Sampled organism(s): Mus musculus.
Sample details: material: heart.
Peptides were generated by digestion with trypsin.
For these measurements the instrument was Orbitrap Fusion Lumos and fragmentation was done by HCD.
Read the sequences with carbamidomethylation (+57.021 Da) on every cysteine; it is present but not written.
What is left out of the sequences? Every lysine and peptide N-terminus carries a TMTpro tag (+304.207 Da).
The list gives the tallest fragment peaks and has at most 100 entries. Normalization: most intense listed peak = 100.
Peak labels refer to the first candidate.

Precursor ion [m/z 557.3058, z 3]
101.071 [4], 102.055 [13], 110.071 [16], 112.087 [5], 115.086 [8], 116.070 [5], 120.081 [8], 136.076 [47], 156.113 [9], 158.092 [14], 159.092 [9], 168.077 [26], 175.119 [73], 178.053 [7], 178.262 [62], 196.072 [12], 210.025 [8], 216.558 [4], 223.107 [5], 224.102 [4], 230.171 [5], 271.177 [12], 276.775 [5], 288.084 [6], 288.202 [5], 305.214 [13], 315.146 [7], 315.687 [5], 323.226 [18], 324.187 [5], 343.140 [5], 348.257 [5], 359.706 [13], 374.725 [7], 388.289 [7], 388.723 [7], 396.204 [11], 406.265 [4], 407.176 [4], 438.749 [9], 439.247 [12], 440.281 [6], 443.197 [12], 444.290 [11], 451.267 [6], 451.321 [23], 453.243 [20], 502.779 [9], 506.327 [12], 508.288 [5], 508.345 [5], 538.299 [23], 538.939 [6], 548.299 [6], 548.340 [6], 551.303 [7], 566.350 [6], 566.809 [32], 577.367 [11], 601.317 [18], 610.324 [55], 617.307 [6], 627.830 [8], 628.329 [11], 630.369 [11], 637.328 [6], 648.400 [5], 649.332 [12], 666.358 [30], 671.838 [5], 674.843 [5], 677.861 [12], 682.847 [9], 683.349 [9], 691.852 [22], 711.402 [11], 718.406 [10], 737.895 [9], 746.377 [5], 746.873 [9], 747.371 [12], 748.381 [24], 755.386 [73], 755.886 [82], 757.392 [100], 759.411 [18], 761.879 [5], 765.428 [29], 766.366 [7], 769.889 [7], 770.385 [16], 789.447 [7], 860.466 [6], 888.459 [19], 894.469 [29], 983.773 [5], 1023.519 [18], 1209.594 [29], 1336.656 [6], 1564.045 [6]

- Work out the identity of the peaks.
  175.119 → y1
288.202 → y2
451.267 → y3
538.299 → y4
666.358 → y5
765.428 → y6
894.469 → y7
1023.519 → y8
1209.594 → y9
388.723 → b3^2
453.243 → b4^2
502.779 → b5^2
566.809 → b6^2
610.324 → b7^2
691.852 → b8^2
158.092 → y1-NH3
271.177 → y2-NH3
649.332 → y5-NH3
630.369 → b2-NH3
315.687 → b2-NH3^2
759.411 → b3-NH3
888.459 → b4-NH3
601.317 → b7-H2O^2
682.847 → b8-H2O^2
683.349 → b8-NH3^2
551.303 → precursor-H2O^3
101.071 → imm(Q)
102.055 → imm(E)
112.087 → imm(R-NH3)
136.076 → imm(Y)
159.092 → imm(W)
305.214 → tag ion

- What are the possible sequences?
  RWEEVQSYIR
Estimated confidence: 99%

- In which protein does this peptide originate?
  Kinectin (Ktn1, Q61595), residues 499 to 508.

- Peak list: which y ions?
  y1, y2, y3, y4, y5, y6, y7, y8 and y9.

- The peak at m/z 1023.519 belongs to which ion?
  At m/z 1023.519 the ion is y8, which denotes the last 8 residues (EEVQSYIR), charge 1+.